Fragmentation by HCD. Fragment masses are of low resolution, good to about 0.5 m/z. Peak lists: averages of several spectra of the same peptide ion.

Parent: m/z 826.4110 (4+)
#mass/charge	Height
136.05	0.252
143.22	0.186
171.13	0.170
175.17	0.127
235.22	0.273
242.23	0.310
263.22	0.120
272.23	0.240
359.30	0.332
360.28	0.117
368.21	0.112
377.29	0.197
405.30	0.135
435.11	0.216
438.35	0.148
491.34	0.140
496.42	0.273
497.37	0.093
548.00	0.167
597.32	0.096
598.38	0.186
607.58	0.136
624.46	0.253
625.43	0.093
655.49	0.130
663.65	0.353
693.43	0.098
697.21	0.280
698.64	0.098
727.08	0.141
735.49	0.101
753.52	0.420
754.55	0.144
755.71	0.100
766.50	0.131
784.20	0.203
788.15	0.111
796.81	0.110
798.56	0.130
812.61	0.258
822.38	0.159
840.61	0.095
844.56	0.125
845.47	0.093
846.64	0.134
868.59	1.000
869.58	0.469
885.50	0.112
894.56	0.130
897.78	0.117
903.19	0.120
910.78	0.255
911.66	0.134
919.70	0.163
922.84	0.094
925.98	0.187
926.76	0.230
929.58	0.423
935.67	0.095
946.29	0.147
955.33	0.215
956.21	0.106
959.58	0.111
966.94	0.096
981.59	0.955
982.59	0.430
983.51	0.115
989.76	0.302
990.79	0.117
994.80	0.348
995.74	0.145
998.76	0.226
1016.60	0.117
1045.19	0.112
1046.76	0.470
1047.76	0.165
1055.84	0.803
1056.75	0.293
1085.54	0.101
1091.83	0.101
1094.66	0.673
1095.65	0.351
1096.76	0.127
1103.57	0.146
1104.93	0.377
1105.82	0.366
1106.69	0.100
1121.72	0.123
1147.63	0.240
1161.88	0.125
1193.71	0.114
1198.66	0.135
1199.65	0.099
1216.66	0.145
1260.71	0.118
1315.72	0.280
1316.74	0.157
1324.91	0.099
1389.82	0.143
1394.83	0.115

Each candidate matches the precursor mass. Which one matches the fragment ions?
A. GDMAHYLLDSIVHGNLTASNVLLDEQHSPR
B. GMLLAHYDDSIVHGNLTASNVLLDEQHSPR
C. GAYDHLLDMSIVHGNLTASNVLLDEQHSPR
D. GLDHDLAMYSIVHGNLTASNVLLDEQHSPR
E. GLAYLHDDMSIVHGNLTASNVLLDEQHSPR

E

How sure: near certain, 99%
Identified fragments:
y(7)	868.59
y(8)	981.59
b(20)^2	1055.84
y(9)	1094.66
b(20)-H2O^2	1046.76
y(7)+i	869.58
y(8)+i	982.59
y(25)^3	929.58
y(6)	753.52
b(21)^2	1104.93
y(18)^3	663.65
y(9)+i	1095.65
y(18)^2	994.80
y(3)	359.30
b(3)	242.23
b(19)-H2O^2	989.76
b(12)	1315.72
y(4)	496.42
b(15)^2 or b(23)^3	812.61
y(5)	624.46
imm(Y)	136.05
y(2)	272.23
b(19)^2	998.76
b(18)^2	955.33
y(14)^2	784.20
a(4) or y(6)^2	377.29
y(17)^2	925.98
a(2)	143.22
b(2)	171.13
y(9)^2	548.00
b(17)^2	919.70
b(12)+i	1316.74
b(10)	1103.57
b(11)	1216.66
y(6)+i	754.55
b(13)^2	727.08
y(8)^2	491.34
b(11)-H2O	1198.66
b(4)	405.30
b(6)	655.49
y(1)	175.17
b(22)^2	1161.88
y(16)^2	897.78
y(3)+i	360.28
b(9)	1016.60
y(12)	1394.83
y(10)	1193.71
b(8)	885.50
y(6)-H2O	735.49
b(10)-H2O	1085.54
b(11)-H2O+i	1199.65
y(24)^2	1324.91
y(15)^2	840.61
y(4)+i	497.37
y(5)+i	625.43